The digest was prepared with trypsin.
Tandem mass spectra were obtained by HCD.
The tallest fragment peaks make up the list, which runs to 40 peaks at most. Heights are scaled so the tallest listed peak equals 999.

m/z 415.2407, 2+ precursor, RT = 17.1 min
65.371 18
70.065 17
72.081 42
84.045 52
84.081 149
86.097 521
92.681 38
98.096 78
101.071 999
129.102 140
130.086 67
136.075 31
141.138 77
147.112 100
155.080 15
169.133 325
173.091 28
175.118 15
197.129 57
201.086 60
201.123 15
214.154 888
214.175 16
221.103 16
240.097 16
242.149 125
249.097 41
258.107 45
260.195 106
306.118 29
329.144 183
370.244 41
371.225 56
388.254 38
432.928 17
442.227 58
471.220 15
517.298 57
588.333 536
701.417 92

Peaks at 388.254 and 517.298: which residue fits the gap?
gap=129.044; residue=glutamate (E); residue mass=129.043

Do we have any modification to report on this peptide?
Affirmative: carbamidomethylation on the N-terminus.

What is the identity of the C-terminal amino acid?
Lysine (K)

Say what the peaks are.
147.112 is y1; 260.195 is y2; 388.254 is y3; 517.298 is y4; 588.333 is y5; 701.417 is y6; 242.149 is b2; 442.227 is b4; 129.102 is y1-H2O; 130.086 is y1-NH3; 370.244 is y3-H2O; 371.225 is y3-NH3; 101.071 is a1; 214.154 is a2; 173.091 is int(AE-CO); 201.086 is int(AE); 240.097 is int(EQ-H2O); 258.107 is int(EQ); 329.144 is int(AEQ); 84.045 is immonium E-H2O; 84.081 is immonium K-NH3; 86.097 is immonium L/I

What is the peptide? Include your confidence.
1. (+57.02)-AIAEQLK (prob. 85%)

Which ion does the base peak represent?
The peak at m/z 101.071 comes from a1, that is, the first residue (A), charge 1+, minus CO.